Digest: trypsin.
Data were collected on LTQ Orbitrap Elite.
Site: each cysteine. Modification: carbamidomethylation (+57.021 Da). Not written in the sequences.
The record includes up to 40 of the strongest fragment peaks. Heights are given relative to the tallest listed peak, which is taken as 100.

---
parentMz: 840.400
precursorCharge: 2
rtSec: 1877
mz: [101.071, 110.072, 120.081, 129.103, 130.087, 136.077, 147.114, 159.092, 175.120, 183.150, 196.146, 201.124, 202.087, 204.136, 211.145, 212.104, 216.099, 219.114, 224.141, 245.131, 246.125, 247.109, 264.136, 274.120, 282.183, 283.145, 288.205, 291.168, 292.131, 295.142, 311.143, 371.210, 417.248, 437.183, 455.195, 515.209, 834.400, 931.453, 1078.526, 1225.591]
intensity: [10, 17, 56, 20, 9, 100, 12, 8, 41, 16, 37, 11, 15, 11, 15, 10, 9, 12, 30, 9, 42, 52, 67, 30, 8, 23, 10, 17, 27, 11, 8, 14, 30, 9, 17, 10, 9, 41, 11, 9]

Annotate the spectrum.
y1 +R 175.12
y3 +LE 417.25
y7 834.40
y8 +P 931.45
y9 +F 1078.53
y10 +F 1225.59
b2 +QY 292.13
b3 +Y 455.20
b2-H2O 274.12
b3-H2O 437.18
a1 101.07
a2 264.14
SQ internal 216.10
FP internal 245.13
YF-CO internal 283.15
YF internal 311.14
PSQSD internal 515.21
Imm-F 120.08
Imm-Y 136.08

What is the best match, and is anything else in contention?
QYYFFPSQSDLER (prob. 0.99)

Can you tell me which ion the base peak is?
You are looking at Imm-Y at m/z 136.077, which corresponds to the immonium ion of tyrosine.